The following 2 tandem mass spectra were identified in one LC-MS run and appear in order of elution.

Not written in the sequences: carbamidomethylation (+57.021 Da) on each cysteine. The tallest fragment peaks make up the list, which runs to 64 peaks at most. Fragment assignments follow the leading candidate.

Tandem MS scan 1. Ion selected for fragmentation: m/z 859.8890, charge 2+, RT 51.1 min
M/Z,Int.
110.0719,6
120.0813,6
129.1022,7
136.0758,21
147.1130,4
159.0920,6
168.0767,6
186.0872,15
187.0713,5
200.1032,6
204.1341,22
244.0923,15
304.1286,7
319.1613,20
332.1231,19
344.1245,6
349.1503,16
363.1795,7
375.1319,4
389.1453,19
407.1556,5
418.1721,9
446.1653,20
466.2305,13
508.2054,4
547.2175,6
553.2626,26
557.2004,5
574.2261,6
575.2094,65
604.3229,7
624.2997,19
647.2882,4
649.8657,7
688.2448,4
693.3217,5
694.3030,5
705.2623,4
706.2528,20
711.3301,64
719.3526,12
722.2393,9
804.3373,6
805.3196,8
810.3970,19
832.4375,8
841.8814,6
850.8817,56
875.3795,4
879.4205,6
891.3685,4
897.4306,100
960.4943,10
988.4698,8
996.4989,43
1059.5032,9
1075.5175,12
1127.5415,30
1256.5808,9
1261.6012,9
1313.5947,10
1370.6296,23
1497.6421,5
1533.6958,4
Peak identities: y9 (897.4306), b6-NH3 (575.2094), y7 (711.3301), p-H2O^2 (850.8817), y10 (996.4989), y11 (1127.5415), y5 (553.2626), y14 (1370.6296), y2 (204.1341), immonium Y (136.0758), b7-NH3 (706.2528), b5-NH3 (446.1653), y3 (319.1613), b3-NH3 (332.1231), y6 (624.2997), b4-NH3 (389.1453), y8 (810.3970), b3 (349.1503), GGE internal (244.0923), b2 (186.0872), y4 (466.2305), y13 (1313.5947), y12 (1256.5808), b8-NH3 (805.3196), y1-H2O (129.1022), b8-H2O (804.3373), b2-H2O (168.0767), b6-H2O (574.2261), y9-H2O (879.4205), immonium F (120.0813), GE internal (187.0713), y7-NH3 (694.3030), YGGE internal (407.1556), y7-H2O (693.3217), b15-H2O (1497.6421), y15 (1533.6958), y1 (147.1130), b7-H2O (705.2623), GGEM internal (375.1319), b9-H2O (891.3685)
Matches:
1. QGYGGEMVSVSASFDGK, 99%

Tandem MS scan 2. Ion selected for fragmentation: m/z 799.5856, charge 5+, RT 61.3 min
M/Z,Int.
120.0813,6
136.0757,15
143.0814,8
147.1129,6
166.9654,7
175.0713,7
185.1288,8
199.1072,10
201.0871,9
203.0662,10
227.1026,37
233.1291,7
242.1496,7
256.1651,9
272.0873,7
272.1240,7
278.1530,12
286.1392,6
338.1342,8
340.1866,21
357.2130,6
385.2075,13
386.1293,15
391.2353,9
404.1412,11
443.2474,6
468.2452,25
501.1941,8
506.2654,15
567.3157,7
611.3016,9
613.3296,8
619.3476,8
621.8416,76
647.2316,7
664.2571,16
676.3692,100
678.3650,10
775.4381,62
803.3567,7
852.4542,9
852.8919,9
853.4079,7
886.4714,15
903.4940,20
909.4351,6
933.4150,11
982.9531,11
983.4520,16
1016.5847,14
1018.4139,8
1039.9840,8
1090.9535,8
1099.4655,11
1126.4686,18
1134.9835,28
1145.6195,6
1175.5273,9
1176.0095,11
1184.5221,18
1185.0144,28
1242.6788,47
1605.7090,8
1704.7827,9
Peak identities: y6 (676.3692), y11^2 (621.8416), y7 (775.4381), y11 (1242.6788), EP internal (227.1026), b20^2 (1134.9835), b21^2 iso1 (1185.0144), PELQ internal (468.2452), PEL internal (340.1866), y8 (903.4940), b20-NH3^2 (1126.4686), b21^2 (1184.5221), b6 (664.2571), immonium Y (136.0757), b4-H2O (386.1293), y4 (506.2654), y8-NH3 (886.4714), y9 (1016.5847), LAAE internal (385.2075), y2 (278.1530), b19^2 (1099.4655), b4 (404.1412), b21-NH3^2 (1176.0095), EP-CO internal (199.1072), b2 (203.0662), AE internal (201.0871), y3 (391.2353), LAA internal (256.1651), LA internal (185.1288), y11-NH3^2 (613.3296), y5 (619.3476), b5 (501.1941), b19-NH3^2 (1090.9535), AA internal (143.0814), LQ internal (242.1496), a2 (175.0713), PELQV internal (567.3157), b3-H2O (272.0873), b6-NH3 (647.2316), AAE internal (272.1240), y1 (147.1129), immonium F (120.0813), GID internal (286.1392), y8-H2O^2 (443.2474), y10 (1145.6195)
Matches:
1. DSSNPYPNFNFNISHQGDYAVLAAEPELQVGIDIMK, 99%

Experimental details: Sample source (organism): Homo sapiens. Digestion enzyme: trypsin. Fragmentation used: HCD.